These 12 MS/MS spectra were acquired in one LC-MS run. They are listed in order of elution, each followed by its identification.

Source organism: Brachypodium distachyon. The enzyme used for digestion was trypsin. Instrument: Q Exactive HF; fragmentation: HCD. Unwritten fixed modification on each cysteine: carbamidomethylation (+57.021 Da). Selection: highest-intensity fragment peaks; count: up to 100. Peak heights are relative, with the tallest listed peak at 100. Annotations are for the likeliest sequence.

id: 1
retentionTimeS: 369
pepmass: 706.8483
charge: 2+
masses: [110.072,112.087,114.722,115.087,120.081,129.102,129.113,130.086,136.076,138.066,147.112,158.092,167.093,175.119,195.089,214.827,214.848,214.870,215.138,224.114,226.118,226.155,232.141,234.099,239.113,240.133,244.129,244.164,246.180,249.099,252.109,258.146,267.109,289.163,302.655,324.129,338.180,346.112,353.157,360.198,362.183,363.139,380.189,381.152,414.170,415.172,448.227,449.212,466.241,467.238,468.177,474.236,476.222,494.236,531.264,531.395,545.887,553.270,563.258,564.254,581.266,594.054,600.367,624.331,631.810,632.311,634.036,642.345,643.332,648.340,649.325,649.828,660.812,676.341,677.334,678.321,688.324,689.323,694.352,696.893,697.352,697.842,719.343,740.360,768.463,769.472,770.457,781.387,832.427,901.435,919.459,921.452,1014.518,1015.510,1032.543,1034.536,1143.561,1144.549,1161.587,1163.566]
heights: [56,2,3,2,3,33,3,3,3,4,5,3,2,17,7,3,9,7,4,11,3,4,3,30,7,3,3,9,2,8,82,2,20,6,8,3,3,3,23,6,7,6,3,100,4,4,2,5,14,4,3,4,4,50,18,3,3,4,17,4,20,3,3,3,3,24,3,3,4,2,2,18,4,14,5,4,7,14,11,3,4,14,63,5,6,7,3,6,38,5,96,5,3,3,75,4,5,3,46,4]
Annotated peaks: 110.07 [immonium H] | 112.09 [immonium R-NH3] | 129.11 [immonium R] | 158.09 [y1-NH3] | 167.09 [int. GH-CO] | 175.12 [y1] | 195.09 [int. GH] | 224.11 [a3] | 232.14 [y2] | 234.10 [b3-H2O] | 239.11 [int. HE-CO] | 249.10 [int. HE-H2O] | 252.11 [b3] | 267.11 [int. HE] | 289.16 [y3] | 324.13 [int. GHE] | 353.16 [a4] | 360.20 [y4] | 363.14 [b4-H2O] | 381.15 [b4] | 466.24 [a5] | 476.22 [b5-H2O] | 494.24 [b5] | 531.26 [y6] | 553.27 [a6] | 563.26 [b6-H2O] | 581.27 [b6] | 632.31 [y7] | 649.83 [y13++] | 676.34 [b7-H2O] | 694.35 [b7] | 697.84 [prec-H2O++] | 719.34 [y8] | 781.39 [b8] | 832.43 [y9] | 919.46 [y10] | 1015.51 [y11-NH3] | 1032.54 [y11] | 1161.59 [y12]
Candidate sequences:
  GGHELSLSTGNAGGR [99%]
Bond coverage: 12 of 14
Residues the ladder does not order: G10-N11

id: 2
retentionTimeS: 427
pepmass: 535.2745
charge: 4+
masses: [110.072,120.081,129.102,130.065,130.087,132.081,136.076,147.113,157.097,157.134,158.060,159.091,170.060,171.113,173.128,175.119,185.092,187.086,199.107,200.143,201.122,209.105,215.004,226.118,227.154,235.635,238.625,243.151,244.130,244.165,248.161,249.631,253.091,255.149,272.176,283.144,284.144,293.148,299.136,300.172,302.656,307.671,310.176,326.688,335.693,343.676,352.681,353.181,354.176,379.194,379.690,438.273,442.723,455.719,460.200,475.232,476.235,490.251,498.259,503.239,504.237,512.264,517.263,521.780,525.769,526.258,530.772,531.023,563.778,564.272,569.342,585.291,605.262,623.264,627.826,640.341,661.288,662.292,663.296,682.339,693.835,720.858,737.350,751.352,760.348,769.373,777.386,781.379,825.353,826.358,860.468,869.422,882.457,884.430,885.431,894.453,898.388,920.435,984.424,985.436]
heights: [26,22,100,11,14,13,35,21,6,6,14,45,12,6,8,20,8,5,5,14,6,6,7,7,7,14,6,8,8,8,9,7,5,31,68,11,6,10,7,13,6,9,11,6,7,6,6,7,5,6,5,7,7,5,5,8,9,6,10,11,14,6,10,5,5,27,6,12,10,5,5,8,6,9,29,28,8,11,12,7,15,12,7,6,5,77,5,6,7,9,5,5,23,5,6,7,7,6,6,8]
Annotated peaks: 110.07 [immonium H] | 120.08 [immonium F] | 129.10 [y1-H2O] | 130.09 [y1-NH3] | 147.11 [y1] | 187.09 [y3-H2O++] | 249.63 [b4++] | 284.14 [b5-H2O++] | 293.15 [b5++] | 442.72 [b8++] | 498.26 [b4] | 521.78 [y8++] | 530.77 [prec-H2O++++] | 531.02 [prec-NH3++++] | 585.29 [b5] | 627.83 [y10++] | 720.86 [y12++] | 777.39 [y13++] | 884.43 [b8]
Candidate sequences:
  FRGHSLADPDELRRPDEK [90%]
Bond coverage: 6 of 17
Residues the ladder does not order: F1-H4, A7-D8, P9-D10, E11-E17

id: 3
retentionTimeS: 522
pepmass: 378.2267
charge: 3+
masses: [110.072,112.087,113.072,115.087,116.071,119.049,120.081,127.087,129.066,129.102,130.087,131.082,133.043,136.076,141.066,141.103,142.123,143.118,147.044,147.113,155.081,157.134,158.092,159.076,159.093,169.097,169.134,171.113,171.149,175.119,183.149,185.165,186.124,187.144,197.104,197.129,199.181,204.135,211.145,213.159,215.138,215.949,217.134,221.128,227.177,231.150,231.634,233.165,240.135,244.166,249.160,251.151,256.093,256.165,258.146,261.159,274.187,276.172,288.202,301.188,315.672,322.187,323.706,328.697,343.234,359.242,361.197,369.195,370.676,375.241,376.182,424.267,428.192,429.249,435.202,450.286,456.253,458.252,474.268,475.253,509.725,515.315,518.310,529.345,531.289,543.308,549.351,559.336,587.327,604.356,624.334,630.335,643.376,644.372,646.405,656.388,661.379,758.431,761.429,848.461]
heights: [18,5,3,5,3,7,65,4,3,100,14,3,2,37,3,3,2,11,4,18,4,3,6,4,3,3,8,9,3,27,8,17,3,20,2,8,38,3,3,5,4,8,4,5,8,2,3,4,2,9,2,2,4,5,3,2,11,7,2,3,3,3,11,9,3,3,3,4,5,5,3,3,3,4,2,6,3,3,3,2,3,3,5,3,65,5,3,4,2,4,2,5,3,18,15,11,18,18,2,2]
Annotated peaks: 112.09 [immonium R-NH3] | 120.08 [immonium F] | 129.10 [y1-H2O] | 130.09 [y1-NH3] | 147.11 [y1] | 186.12 [y2-H2O] | 204.14 [y2] | 276.17 [b2] | 301.19 [y3] | 375.24 [b3] | 429.25 [y8++] | 587.33 [y5-NH3] | 604.36 [y5] | 661.38 [y6] | 758.43 [y7]
Candidate sequences:
  FKVPGFRPGK [99%]
Bond coverage: 7 of 9
Residues the ladder does not order: F1-K2, F6-R7

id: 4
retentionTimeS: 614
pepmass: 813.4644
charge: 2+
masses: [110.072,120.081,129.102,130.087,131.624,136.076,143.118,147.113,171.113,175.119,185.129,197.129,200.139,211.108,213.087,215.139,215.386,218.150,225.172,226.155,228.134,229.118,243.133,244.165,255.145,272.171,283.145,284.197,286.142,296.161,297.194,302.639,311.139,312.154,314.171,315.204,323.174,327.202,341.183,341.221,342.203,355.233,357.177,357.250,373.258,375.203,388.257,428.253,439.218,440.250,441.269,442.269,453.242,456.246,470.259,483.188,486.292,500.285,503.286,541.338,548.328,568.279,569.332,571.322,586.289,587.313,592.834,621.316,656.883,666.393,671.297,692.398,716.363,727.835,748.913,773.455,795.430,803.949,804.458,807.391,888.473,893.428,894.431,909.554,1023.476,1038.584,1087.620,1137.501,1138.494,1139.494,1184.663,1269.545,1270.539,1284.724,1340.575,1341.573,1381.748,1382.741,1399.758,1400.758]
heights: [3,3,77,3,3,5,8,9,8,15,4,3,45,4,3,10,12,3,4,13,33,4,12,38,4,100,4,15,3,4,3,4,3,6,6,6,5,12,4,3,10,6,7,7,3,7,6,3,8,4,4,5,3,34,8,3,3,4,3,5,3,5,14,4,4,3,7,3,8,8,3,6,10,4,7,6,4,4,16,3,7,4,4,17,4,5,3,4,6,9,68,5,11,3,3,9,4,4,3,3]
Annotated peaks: 175.12 [y1] | 215.14 [a2] | 243.13 [b2] | 296.16 [b3-H2O] | 314.17 [b3] | 373.26 [y3] | 442.27 [b4] | 500.29 [y9-NH3++] | 503.29 [b10-H2O++] | 592.83 [y11++] | 656.88 [y12++] | 692.40 [y13++] | 773.46 [y7] | 804.46 [prec-H2O++] | 888.47 [y8] | 1087.62 [y10] | 1184.66 [y11]
Candidate sequences:
  EIAKPAKDAVTEVVR [90%]
Bond coverage: 8 of 14
Residues the ladder does not order: E1-I2, A6-K7, A9-E12
Probable co-eluting peptide: KPDVFEPLKAGQAPK, charge 2, m/z 812.96; its peaks: 147.11 [y1] | 226.16 [b2] | 244.17 [y2] | 315.20 [y3] | 341.18 [b3] | 440.25 [b4] | 571.32 [y6] | 716.36 [b6] | 909.55 [y9] | 1284.72 [y12] | 1381.75 [b13] | 1399.76 [y13]

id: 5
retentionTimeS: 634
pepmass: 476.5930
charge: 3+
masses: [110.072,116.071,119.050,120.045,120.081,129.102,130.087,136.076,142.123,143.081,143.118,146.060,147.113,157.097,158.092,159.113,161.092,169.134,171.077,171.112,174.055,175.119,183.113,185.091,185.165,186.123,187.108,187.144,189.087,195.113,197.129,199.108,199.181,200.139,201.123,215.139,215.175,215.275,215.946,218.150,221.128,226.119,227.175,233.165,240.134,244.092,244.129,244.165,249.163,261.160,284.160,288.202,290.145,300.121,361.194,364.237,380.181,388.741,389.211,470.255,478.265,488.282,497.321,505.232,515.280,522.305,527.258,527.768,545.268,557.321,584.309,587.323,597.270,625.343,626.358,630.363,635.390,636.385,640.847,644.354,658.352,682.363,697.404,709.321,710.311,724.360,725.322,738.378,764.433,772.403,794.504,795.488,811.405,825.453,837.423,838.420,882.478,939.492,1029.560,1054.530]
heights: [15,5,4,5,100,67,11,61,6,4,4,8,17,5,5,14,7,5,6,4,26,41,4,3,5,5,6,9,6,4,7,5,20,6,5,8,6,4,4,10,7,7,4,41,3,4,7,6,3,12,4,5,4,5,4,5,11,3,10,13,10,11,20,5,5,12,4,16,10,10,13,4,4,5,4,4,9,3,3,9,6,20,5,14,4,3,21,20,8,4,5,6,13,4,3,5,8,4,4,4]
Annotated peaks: 110.07 [immonium H] | 120.08 [immonium F] | 158.09 [y1-NH3] | 175.12 [y1] | 195.11 [y3++] | 233.17 [a2] | 261.16 [b2] | 290.15 [y2] | 389.21 [y3] | 470.26 [y8++] | 488.28 [y4] | 527.77 [y9++] | 584.31 [y10++] | 625.34 [y5] | 640.85 [y11++] | 682.36 [y6] | 811.41 [y7] | 939.49 [y8] | 1054.53 [y9]
Candidate sequences:
  FLIDKEGHVVDR [99%]
Bond coverage: 11 of 11
Residues the ladder does not order: none

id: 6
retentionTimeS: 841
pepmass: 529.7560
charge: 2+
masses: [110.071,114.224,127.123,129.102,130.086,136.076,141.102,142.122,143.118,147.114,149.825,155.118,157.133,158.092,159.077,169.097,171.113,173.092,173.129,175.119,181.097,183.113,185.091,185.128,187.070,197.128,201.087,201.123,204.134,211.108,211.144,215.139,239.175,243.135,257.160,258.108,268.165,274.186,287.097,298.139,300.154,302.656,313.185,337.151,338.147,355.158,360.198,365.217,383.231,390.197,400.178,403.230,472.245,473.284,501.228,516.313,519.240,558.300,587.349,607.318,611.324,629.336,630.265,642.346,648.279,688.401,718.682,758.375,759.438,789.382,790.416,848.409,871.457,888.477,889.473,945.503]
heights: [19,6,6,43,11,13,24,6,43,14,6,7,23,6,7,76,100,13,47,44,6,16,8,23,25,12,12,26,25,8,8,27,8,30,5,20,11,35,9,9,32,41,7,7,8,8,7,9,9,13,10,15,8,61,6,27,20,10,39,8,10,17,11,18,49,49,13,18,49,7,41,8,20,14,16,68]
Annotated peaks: 129.10 [y1-H2O] | 130.09 [y1-NH3] | 147.11 [y1] | 183.11 [a2] | 204.13 [y2] | 211.11 [b2] | 298.14 [b3] | 390.20 [y4] | 501.23 [y5-H2O] | 519.24 [y5] | 630.27 [y6-H2O] | 648.28 [y6] | 848.41 [y8]
Candidate sequences:
  (pyro)-QVSIEEGEGK [90%]
Bond coverage: 7 of 9
Residues the ladder does not order: Q1-V2, G7-E8
Probable co-eluting peptide: IGEATALEVR, charge 2, m/z 529.80; its peaks: 171.11 [b2] | 175.12 [y1] | 274.19 [y2] | 300.15 [b3] | 403.23 [y3] | 516.31 [y4] | 587.35 [y5] | 688.40 [y6] | 759.44 [y7] | 888.48 [y8] | 945.50 [y9]

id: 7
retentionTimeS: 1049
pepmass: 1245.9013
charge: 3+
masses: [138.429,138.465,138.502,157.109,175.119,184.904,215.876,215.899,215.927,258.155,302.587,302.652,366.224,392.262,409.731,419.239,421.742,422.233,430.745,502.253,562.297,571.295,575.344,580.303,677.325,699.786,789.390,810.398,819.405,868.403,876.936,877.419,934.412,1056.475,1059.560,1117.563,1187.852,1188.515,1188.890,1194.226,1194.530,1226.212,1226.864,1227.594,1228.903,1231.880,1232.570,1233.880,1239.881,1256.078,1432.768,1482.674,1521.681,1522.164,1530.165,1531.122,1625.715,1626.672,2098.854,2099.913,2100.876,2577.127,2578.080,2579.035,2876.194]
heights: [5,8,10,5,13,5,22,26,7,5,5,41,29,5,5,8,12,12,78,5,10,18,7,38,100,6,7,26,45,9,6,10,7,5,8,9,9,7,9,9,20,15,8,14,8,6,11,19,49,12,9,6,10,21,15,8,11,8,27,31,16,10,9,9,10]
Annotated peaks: 157.11 [y1-H2O] | 175.12 [y1] | 366.22 [y5++] | 419.24 [y3] | 421.74 [y6-H2O++] | 422.23 [y6-NH3++] | 430.75 [y6++] | 562.30 [b4] | 571.30 [y9-H2O++] | 575.34 [y4] | 580.30 [y9++] | 677.33 [b5] | 810.40 [y13-H2O++] | 819.41 [y13++] | 868.40 [y14-NH3++] | 934.41 [b7] | 1239.88 [prec-H2O+++] | 1521.68 [y26-NH3++] | 1530.17 [y26++] | 1625.72 [b13] | 2098.85 [b18] | 2577.13 [b22] | 2876.19 [b25]
Candidate sequences:
  YRELDQEYEGNVEATGEDYSVEPSDERRPFR [90%]
Bond coverage: 11 of 30
Residues the ladder does not order: Y1-L4, Q6-E7, Y8-E13, A14-D18, Y19-E22, P23-D25, P29-F30

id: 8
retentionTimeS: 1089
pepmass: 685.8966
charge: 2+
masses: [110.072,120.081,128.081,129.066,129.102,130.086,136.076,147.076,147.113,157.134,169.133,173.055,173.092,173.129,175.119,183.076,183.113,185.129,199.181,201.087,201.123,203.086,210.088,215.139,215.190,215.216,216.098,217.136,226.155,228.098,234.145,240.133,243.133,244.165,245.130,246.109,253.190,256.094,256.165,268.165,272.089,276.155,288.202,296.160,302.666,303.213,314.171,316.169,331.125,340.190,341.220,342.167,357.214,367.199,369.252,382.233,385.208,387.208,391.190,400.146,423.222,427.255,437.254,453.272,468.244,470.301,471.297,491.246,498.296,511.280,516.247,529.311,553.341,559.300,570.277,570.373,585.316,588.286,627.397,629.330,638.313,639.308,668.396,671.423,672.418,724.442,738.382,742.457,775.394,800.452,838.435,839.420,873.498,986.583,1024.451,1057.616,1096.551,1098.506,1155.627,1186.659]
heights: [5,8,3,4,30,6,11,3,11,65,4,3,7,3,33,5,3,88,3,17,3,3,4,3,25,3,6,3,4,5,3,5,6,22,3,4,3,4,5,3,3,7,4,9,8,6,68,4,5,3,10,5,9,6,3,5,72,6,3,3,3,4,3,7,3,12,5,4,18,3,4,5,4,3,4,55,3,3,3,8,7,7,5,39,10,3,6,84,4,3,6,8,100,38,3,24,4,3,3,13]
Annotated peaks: 157.13 [a2] | 173.09 [int. AT] | 175.12 [y1] | 183.08 [int. EA-H2O] | 185.13 [b2] | 201.09 [int. EA] | 203.09 [int. MA] | 215.14 [int. LE-CO] | 217.14 [int. LM-CO] | 243.13 [int. LE] | 245.13 [int. LM] | 268.17 [int. PGI] | 296.16 [b3-H2O] | 303.21 [y2] | 314.17 [b3] | 316.17 [int. ALM] | 357.21 [a4] | 367.20 [b4-H2O] | 385.21 [b4] | 387.21 [int. ALMA] | 427.26 [int. LEAL] | 437.25 [y8++] | 498.30 [b5] | 529.31 [y10++] | 553.34 [y5-NH3] | 570.37 [y5] | 585.32 [y11-NH3++] | 629.33 [b6] | 671.42 [y6] | 724.44 [y7-H2O] | 742.46 [y7] | 873.50 [y8] | 986.58 [y9] | 1057.62 [y10] | 1186.66 [y11]
Candidate sequences:
  ALEALMATPGIKR [99%]
Bond coverage: 9 of 12
Residues the ladder does not order: A1-L2, P9-I11

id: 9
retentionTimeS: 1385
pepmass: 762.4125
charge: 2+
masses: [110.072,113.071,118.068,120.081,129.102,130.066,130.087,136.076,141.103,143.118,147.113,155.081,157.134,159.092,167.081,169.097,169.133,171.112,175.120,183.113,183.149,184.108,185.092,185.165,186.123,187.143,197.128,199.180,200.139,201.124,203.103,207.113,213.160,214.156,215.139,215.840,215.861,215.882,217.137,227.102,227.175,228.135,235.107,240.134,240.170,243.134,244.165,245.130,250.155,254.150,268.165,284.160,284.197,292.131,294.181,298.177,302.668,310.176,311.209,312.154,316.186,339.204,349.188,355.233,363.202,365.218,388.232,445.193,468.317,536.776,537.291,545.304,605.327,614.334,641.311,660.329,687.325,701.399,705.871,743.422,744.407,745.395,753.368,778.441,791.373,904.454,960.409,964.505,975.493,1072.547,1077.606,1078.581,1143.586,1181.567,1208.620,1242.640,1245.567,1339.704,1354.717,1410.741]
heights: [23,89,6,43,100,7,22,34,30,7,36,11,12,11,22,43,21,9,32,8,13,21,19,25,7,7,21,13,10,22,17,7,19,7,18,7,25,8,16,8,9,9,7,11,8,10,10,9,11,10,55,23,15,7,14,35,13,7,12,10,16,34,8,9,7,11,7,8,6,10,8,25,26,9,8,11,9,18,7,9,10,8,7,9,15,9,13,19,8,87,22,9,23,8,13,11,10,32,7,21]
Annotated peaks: 120.08 [immonium F] | 129.10 [y1-H2O] | 130.09 [y1-NH3] | 147.11 [y1] | 185.09 [b2-H2O] | 203.10 [b2] | 298.18 [b3-H2O] | 316.19 [b3] | 778.44 [y6] | 964.51 [y8] | 1077.61 [y9] | 1208.62 [y10]
Candidate sequences:
  TTIMLADLQDFKK [90%]
Bond coverage: 6 of 12
Residues the ladder does not order: A6-D7, L8-K12

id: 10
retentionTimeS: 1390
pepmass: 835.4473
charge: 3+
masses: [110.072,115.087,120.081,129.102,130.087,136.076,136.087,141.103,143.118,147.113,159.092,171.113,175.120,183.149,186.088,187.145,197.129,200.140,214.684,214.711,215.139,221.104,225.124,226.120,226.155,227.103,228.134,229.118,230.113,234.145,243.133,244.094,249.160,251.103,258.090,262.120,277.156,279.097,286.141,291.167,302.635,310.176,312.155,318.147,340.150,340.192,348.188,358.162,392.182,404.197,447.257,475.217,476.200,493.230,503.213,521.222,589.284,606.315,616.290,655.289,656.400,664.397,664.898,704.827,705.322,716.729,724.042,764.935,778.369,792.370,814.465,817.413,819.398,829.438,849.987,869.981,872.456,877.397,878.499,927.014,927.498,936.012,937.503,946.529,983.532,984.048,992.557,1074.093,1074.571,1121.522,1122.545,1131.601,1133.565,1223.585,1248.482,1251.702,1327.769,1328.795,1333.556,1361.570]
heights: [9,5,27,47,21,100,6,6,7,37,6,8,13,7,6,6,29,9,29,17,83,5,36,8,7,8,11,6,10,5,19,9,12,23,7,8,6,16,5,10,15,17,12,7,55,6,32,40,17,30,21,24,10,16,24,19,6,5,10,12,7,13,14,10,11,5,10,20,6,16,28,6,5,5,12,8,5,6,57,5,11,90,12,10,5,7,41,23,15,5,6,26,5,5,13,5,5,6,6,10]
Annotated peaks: 120.08 [immonium F] | 129.10 [y1-H2O] | 130.09 [y1-NH3] | 136.08 [immonium Y] | 143.12 [int. AV-CO] | 147.11 [y1] | 171.11 [int. AV] | 215.14 [a2] | 225.12 [b2-H2O] | 226.16 [int. PK] | 228.13 [int. GAV] | 229.12 [int. LD] | 234.15 [y2] | 243.13 [b2] | 244.09 [int. DGA] | 249.16 [int. YL-CO] | 251.10 [int. DY-CO] | 277.16 [int. YL] | 279.10 [int. DY] | 286.14 [int. LDG] | 291.17 [y3] | 340.15 [b3-H2O] | 348.19 [y4] | 358.16 [b3] | 392.18 [int. LDY] | 447.26 [y5] | 493.23 [a4] | 503.21 [b4-H2O] | 521.22 [b4] | 664.40 [y13++] | 664.90 [y13++ isotope] | 764.94 [y15++] | 814.47 [y16++] | 829.44 [prec-H2O+++] | 849.99 [y17++] | 869.98 [y18-NH3++] | 877.40 [b8] | 878.50 [y18++] | 927.01 [y19-H2O++] | 927.50 [y19-NH3++] | 936.01 [y19++] | 946.53 [y10] | 984.05 [y20-NH3++] | 992.56 [y20++] | 1074.09 [y21++] | 1131.60 [y22++]
Candidate sequences:
  ELDYLDGAVSNPKRPFAAIVGGSK [99%]
Bond coverage: 15 of 23
Residues the ladder does not order: E1-L2, S10-N11, P12-R14, P15-I19

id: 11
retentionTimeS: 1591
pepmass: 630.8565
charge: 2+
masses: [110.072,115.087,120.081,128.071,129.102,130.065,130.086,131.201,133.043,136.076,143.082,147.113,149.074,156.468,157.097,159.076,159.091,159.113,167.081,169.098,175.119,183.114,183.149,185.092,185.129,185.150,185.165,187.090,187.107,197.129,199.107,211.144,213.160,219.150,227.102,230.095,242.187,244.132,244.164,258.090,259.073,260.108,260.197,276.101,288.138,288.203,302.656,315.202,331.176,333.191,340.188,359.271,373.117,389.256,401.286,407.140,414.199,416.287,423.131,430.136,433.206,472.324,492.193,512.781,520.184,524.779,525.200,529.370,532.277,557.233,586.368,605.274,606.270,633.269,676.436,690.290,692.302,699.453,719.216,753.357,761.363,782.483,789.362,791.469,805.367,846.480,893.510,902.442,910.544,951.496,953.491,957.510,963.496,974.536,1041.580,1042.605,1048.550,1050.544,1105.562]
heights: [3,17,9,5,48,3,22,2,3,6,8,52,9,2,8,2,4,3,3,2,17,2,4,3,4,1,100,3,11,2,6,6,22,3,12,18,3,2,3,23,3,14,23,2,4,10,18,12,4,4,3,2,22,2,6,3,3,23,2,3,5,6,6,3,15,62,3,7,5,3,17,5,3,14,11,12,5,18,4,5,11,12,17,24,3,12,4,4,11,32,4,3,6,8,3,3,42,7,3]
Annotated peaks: 120.08 [immonium F] | 129.10 [y1-H2O] | 130.09 [y1-NH3] | 133.04 [immonium C(cam)] | 147.11 [y1] | 183.15 [int. IP-CO] | 185.17 [a2] | 211.14 [int. IP] | 213.16 [b2] | 230.10 [int. PC-CO] | 242.19 [y2-H2O] | 258.09 [int. PC] | 260.20 [y2] | 373.12 [int. PCD] | 416.29 [y4] | 423.13 [int. CDF] | 433.21 [int. DFIG] | 520.18 [int. PCDF] | 524.78 [y9++] | 529.37 [y5] | 633.27 [int. PCDFI] | 676.44 [y6] | 690.29 [int. PCDFIG] | 791.47 [y7] | 902.44 [b8] | 951.50 [y8] | 1048.55 [y9]
Candidate sequences:
  VIPCDFIGVIK [99%]
Bond coverage: 9 of 10
Residues the ladder does not order: V1-I2
Probable co-eluting peptide: GVMQM(ox)LNAIIR, charge 2, m/z 631.35; its peaks: 157.10 [b2] | 175.12 [y1] | 288.14 [b3] | 288.20 [y2] | 401.29 [y3] | 472.32 [y4] | 586.37 [y5] | 699.45 [y6] | 846.48 [y7]

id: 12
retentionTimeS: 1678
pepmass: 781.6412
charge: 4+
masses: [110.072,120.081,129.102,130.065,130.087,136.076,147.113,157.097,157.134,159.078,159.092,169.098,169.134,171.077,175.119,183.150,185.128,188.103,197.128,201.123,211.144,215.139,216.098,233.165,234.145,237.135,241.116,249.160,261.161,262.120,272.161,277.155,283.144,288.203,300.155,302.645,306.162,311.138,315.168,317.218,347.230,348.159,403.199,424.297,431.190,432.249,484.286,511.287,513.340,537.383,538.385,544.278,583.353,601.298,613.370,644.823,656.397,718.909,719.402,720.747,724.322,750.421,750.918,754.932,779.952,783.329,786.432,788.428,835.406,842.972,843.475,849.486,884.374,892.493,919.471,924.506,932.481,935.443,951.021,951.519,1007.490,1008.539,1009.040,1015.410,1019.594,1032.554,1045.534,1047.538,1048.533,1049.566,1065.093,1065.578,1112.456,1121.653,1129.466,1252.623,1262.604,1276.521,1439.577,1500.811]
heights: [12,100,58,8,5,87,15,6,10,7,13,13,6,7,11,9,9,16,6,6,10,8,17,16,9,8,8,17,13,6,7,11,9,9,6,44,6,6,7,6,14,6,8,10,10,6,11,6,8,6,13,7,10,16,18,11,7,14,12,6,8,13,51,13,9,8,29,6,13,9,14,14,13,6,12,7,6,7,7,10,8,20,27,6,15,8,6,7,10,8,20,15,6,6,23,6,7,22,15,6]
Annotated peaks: 110.07 [immonium H] | 120.08 [immonium F] | 129.10 [y1-H2O] | 130.09 [y1-NH3] | 136.08 [immonium Y] | 147.11 [y1] | 234.15 [y2] | 262.12 [int. GGF] | 347.23 [y3] | 484.29 [y4] | 583.35 [y5] | 718.91 [y13-CH4SO++] | 750.92 [y13++] | 783.33 [b6] | 786.43 [y14++] | 842.97 [y15++] | 843.48 [y15++ isotope] | 884.37 [b7] | 924.51 [y16++] | 1015.41 [b8] | 1112.46 [b10-NH3] | 1129.47 [b10] | 1262.60 [b22-NH3++] | 1276.52 [b11] | 1439.58 [b12] | 1500.81 [y13]
Candidate sequences:
  KYDFDNTMGGFYIAPAFM(ox)DKLVVHLSK [99%]
Bond coverage: 13 of 26
Residues the ladder does not order: K1-N6, P15-V22